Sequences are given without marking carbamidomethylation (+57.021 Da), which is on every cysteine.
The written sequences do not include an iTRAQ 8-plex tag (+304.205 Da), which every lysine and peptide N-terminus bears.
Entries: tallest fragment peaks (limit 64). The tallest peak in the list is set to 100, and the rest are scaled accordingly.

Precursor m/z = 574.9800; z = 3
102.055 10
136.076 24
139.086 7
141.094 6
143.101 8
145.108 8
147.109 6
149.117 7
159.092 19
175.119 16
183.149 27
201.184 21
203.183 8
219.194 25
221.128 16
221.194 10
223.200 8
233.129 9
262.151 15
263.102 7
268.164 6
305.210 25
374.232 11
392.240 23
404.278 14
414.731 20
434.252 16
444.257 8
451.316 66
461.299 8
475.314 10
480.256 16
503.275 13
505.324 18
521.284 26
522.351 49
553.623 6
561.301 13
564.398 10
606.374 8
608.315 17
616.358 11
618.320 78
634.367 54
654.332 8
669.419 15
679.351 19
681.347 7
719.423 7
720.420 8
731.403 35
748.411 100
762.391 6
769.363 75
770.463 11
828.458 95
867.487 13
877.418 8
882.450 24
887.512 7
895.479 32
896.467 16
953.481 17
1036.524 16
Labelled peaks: {"y1": 175.119, "y2": 262.151, "y5": 561.301, "y6": 618.320, "y7": 731.403, "y8": 828.458, "y8²⁺": 414.731, "b1": 392.240, "b2": 505.324, "b3": 634.367, "b4": 748.411, "b5": 895.479, "b3-H2O": 616.358, "a3": 606.374, "a4": 720.420, "a5": 867.487, "PIG internal": 268.164, "immonium E": 102.055, "intact tag": 305.210}
Putative IDs: {"SLENFPIGGIESR": "99%"}
Modifications: only the fixed ones
Monoisotopic mass: 1721.9255 Da
Precursor error: -4.3 ppm
Intensity explained: 44%
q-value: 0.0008

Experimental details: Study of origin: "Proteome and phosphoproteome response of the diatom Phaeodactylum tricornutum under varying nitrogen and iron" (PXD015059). Derived from Phaeodactylum tricornutum. Recorded for this sample: material: cells. The proteins had been digested by trypsin. The instrument in this experiment was LTQ Orbitrap Velos.